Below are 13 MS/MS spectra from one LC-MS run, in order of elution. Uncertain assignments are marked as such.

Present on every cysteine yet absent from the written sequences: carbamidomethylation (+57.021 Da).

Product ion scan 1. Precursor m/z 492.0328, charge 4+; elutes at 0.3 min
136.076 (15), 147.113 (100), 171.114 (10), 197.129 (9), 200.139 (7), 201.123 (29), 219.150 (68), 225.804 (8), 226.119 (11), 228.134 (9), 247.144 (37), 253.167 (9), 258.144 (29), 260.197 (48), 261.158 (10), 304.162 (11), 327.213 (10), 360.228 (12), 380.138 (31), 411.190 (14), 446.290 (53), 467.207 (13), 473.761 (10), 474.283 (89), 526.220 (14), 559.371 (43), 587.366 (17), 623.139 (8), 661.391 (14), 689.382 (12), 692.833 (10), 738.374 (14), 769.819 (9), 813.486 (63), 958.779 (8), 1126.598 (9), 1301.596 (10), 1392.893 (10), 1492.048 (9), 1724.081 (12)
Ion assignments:
- y(1), 147.113
- b(2)-NH3, 253.167
- b(3), 327.213
- a(4), 446.290
- int(PTMH), 467.207
- b(4), 474.283
- a(5), 559.371
- b(5), 587.366
- b(12)++, 689.382
- y(7), 813.486
Putative peptide: IRGFLPTMHVPQLNLTK (prob. 0.90)
Mods: none | Molecular formula: C90H149N25O22S | Precursor mass error: -0.4 ppm

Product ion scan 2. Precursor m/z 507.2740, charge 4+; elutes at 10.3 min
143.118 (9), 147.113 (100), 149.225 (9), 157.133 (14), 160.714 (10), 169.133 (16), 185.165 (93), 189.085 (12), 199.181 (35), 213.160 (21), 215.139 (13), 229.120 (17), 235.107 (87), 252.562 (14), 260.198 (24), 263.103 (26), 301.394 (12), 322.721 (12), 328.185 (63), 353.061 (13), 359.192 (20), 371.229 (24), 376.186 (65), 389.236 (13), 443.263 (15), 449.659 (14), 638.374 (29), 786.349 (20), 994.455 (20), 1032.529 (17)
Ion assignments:
- y(1), 147.113
- a(2), 185.165
- b(2), 213.160
- int(ID), 229.120
- int(DF-CO), 235.107
- y(2), 260.198
- int(DF), 263.103
- b(3), 328.185
- y(3)-H2O, 371.229
- int(IDF), 376.186
- y(3), 389.236
Putative peptide: VIDFLASEFKSETGIEIK (prob. 0.80); or anything else (prob. 0.20)

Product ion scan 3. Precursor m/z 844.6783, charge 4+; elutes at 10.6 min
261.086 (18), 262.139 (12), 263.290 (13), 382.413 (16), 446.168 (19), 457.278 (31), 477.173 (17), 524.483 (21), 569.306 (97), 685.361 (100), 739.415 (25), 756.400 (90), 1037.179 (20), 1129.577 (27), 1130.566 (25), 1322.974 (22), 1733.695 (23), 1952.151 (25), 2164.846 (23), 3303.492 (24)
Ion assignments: -
Putative peptide: no peptide assigned

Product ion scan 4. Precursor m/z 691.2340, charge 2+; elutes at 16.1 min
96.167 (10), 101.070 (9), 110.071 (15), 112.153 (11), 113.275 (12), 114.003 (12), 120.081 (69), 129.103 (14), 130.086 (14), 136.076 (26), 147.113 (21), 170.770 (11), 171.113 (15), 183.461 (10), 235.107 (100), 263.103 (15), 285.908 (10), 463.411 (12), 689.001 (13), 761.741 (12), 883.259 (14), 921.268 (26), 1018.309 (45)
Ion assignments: -
Putative peptide: not identified

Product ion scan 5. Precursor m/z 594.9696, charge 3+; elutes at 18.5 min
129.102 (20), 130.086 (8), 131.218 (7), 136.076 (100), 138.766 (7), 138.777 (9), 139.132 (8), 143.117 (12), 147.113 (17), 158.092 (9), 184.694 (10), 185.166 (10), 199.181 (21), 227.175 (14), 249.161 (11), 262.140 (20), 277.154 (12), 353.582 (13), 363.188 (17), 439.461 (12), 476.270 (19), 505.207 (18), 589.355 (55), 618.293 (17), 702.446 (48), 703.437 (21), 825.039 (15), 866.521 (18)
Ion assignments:
- y(1)-H2O, 129.102
- y(1)-NH3, 130.086
- y(1), 147.113
- b(5), 505.207
- b(6), 618.293
Putative peptide: NVGM[Oxidation]SIMGIAFWEAIK (prob. 0.60); or anything else (prob. 0.40)

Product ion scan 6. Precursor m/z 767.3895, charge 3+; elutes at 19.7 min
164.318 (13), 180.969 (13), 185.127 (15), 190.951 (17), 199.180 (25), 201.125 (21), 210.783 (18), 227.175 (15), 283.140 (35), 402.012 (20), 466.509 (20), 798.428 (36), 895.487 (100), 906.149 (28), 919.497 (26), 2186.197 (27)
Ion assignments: -
Putative peptide: unknown

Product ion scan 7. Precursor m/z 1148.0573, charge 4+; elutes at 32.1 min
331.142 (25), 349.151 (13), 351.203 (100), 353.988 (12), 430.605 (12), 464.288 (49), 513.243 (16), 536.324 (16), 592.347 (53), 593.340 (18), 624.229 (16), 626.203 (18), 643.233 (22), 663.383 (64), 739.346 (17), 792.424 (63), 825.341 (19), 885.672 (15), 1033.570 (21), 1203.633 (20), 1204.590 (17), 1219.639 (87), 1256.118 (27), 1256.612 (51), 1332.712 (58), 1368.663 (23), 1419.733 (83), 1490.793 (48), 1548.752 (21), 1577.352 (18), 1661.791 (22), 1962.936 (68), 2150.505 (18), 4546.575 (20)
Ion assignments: -
Putative peptide: unknown

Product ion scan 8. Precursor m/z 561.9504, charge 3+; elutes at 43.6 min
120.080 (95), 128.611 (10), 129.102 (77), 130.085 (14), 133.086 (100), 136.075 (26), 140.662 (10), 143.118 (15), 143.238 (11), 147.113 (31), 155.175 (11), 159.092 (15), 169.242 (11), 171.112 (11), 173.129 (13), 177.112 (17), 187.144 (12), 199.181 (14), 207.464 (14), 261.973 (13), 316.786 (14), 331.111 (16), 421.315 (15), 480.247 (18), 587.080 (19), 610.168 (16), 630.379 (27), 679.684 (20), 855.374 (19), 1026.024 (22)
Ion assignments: -
Putative peptide: no reliable match

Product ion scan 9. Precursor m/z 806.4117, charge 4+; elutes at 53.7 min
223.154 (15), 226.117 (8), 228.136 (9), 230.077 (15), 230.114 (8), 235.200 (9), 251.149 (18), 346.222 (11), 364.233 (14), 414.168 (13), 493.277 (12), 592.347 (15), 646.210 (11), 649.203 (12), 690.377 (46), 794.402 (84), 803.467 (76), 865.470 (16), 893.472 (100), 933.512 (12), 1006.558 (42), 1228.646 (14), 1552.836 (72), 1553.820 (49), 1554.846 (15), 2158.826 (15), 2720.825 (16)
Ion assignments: -
Putative peptide: not identified

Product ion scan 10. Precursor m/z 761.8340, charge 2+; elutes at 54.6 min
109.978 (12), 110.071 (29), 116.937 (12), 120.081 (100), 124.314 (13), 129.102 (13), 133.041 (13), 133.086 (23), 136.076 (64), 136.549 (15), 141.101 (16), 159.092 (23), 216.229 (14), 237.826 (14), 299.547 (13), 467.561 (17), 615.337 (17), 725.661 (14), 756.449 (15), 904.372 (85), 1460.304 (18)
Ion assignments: -
Putative peptide: no peptide assigned

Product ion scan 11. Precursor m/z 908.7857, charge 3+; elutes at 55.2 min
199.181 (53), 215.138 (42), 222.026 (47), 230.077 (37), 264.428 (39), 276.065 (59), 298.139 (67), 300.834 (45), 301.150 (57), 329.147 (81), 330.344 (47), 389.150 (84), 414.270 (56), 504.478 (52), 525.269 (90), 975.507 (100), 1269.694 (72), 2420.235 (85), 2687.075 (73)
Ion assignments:
- b(2), 276.065
- b(3), 389.150
- y(4), 414.270
Putative peptide: DCLVIQTTYENQKPFYFYPIGK (prob. 0.60); or anything else (prob. 0.40)

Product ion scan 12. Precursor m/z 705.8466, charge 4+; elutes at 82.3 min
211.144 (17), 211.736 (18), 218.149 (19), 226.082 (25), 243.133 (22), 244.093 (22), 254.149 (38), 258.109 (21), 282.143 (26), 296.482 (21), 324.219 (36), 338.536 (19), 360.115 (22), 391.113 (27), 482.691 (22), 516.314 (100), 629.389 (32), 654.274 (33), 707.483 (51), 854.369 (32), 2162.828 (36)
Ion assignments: -
Putative peptide: no confident match

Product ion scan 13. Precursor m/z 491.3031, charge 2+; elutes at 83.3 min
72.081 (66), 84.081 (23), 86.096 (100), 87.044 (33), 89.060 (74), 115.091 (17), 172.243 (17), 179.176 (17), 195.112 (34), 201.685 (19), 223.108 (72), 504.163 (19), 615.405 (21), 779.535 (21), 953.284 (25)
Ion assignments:
- immonium V, 72.081
- immonium K-NH3, 84.081
- immonium L/I, 86.096
- y(5), 615.405
Putative peptide: [Gln->pyro-Glu]-QVVGIELLK (prob. 0.30); or anything else (prob. 0.70)

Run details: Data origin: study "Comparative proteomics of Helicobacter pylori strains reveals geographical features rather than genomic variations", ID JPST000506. Recorded for this sample: organism: Helicobacter pylori. The sample was digested using trypsin.